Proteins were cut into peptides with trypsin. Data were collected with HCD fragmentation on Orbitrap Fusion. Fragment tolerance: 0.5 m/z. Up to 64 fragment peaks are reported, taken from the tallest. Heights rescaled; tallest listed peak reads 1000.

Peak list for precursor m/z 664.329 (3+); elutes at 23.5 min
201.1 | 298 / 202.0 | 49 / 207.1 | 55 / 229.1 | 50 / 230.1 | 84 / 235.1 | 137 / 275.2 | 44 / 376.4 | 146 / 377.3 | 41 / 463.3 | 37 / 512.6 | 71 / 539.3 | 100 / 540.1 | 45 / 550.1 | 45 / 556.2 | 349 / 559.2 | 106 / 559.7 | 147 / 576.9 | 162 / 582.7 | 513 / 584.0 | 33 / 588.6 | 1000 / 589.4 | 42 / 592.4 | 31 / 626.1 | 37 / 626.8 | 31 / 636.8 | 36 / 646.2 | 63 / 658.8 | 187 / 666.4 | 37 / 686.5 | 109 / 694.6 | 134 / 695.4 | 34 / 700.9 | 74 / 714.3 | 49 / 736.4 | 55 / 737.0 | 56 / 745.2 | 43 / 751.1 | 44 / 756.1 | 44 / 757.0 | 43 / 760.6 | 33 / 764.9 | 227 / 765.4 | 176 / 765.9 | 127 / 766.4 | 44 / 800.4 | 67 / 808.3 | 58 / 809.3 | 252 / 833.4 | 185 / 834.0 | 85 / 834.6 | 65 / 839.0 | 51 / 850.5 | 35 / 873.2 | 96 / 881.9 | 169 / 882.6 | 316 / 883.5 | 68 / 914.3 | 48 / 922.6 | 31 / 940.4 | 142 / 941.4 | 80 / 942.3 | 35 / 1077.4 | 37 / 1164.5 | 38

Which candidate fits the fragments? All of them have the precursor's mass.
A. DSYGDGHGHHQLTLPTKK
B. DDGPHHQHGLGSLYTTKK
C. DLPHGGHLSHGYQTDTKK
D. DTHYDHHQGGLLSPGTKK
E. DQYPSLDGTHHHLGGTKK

Candidate C.

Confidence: 0.99
Peak assignments: a2 (201.1), b2 (229.1), y2 (275.2), y3 (376.4), y3 M+1 (377.3), b4 (463.3), y9 2+ (539.3), y15 3+ (556.2), b6-H2O (559.2), y10 2+ (582.7), y16 3+ (588.6), y5 (592.4), b7 (714.3), y13 2+ (736.4), b14 2+ (751.1), y14 2+ (764.9), b15 2+ (808.3), b8-H2O (809.3), y15 2+ (833.4), y16-H2O 2+ (873.2), y16 2+ (881.9), b9 (914.3), y8 (940.4), y8 M+1 (941.4), y9 (1077.4), y10 (1164.5)